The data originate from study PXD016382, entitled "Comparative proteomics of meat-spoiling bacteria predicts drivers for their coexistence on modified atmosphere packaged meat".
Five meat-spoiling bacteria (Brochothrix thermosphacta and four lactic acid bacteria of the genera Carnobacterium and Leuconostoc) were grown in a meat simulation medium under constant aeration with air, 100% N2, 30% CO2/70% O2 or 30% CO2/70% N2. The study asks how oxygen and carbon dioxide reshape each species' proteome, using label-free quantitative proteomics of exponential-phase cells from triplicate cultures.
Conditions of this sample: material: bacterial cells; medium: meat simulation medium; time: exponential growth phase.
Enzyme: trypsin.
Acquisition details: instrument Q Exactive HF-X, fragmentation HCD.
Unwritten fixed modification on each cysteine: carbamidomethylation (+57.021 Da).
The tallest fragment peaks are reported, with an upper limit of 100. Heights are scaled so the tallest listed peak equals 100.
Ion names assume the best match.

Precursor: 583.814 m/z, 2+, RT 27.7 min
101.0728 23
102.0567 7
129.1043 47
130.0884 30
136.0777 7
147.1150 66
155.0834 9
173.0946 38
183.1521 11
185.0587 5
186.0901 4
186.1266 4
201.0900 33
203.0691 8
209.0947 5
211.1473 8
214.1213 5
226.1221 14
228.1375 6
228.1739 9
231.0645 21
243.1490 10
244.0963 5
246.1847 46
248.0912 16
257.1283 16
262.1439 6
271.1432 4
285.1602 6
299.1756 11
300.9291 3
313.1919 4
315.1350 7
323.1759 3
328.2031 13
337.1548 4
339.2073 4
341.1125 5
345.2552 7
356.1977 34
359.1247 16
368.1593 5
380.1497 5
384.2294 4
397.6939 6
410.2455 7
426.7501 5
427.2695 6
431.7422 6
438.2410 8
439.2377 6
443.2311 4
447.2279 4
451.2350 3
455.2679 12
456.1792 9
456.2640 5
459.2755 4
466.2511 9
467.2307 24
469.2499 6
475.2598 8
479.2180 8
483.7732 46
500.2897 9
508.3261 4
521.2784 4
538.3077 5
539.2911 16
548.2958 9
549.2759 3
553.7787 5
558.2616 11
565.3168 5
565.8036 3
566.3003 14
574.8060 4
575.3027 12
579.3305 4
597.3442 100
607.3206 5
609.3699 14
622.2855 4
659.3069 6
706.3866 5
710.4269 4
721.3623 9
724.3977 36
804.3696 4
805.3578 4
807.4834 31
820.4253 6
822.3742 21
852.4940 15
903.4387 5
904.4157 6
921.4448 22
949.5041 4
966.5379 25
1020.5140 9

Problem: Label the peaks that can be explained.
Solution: 147.1150 y1 | 246.1847 y2 | 345.2552 y3 | 609.3699 y5 | 724.3977 y6 | 852.4940 y7 | 426.7501 y7²⁺ | 966.5379 y8 | 483.7732 y8²⁺ | 548.2958 y9²⁺ | 201.0900 b2 | 315.1350 b3 | 443.2311 b4 | 558.2616 b5 | 659.3069 b6 | 822.3742 b7 | 921.4448 b8 | 1020.5140 b9 | 129.1043 y1-H2O | 130.0884 y1-NH3 | 228.1739 y2-H2O | 706.3866 y6-H2O | 949.5041 y8-NH3 | 475.2598 y8-NH3²⁺ | 539.2911 y9-H2O²⁺ | 804.3696 b7-H2O | 903.4387 b8-H2O | 904.4157 b8-NH3 | 173.0946 a2 | 574.8060 parent-H2O²⁺ | 575.3027 parent-NH3²⁺ | 243.1490 internal NK | 244.0963 internal EN | 380.1497 internal DTY | 479.2180 internal DTYV | 102.0567 immonium E | 136.0777 immonium Y

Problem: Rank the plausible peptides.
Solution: AENKDTYVVK
Chance of being right: 0.99

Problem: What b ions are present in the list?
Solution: b2, b3, b4, b5, b6, b7, b8 and b9.

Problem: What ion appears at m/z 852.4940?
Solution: The signal at m/z 852.4940 corresponds to y7, namely the last 7 residues (KDTYVVK), charge 1+.

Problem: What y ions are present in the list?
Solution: y1, y2, y3, y5, y6, y7, y8 and y9.

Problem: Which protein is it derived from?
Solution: Endopeptidase p60 (CNY62_03815, A0A1D2L2U8, Brochothrix thermosphacta), residues 72 to 81.